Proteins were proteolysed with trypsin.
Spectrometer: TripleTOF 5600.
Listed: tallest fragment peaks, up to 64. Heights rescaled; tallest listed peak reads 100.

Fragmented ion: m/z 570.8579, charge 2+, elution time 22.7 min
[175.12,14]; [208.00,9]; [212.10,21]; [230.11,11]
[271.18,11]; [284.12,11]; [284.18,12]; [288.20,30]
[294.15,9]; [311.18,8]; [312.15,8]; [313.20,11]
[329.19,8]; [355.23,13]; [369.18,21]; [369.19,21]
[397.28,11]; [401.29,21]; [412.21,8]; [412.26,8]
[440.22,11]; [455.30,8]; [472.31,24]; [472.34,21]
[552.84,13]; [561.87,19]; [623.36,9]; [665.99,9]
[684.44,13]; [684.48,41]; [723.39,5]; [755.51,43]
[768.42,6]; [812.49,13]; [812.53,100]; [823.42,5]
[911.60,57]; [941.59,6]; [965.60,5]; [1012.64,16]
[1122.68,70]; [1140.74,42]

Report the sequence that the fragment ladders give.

Given a precursor m/z of 570.8579 and a charge of 2+, the neutral mass equals 1139.701 Da.

y ions in order from the C-terminus, measured from water plus a proton (19.018):
y1 175.12: +156.10 = R
y2 288.20: +113.08 = L/I
y3 401.29: +113.09 = L/I
y? 684.48: +283.19 = a gap of unknown composition
y? 755.51: +71.03 = A
y? 812.53: +57.02 = G
y? 911.60: +99.07 = V
y? 1012.64: +101.04 = T
Step from the last y ion to MH+: 128.07 = Q

b fragments, read from the N-terminus, starting with one proton (1.007):
b2 230.11: +229.10 = possibly Q + T (order not shown)
b3 329.19: +99.08 = V

From these steps alone: QTVGA[283.19]LLR. L = Leu or Ile.

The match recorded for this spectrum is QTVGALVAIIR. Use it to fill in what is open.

LVA weighs 283.190, for the gap of 283.19.
Total: 1139.703 Da calculated, 1139.701 Da from the precursor.

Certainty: 0.99
Identified fragments: 812.53 y8, 911.60 y9, 755.51 y7, 684.48 y6, 288.20 y2, 212.10 b2-H2O, 369.18 b4-NH3, 401.29 y3, 1012.64 y10, 175.12 y1, 355.23 ALVA internal, 230.11 b2, 271.18 y2-NH3, 397.28 LVAI internal, 440.22 b5-NH3, 312.15 b3-NH3, 329.19 b3, 455.30 y4-NH3, 723.39 b8-NH3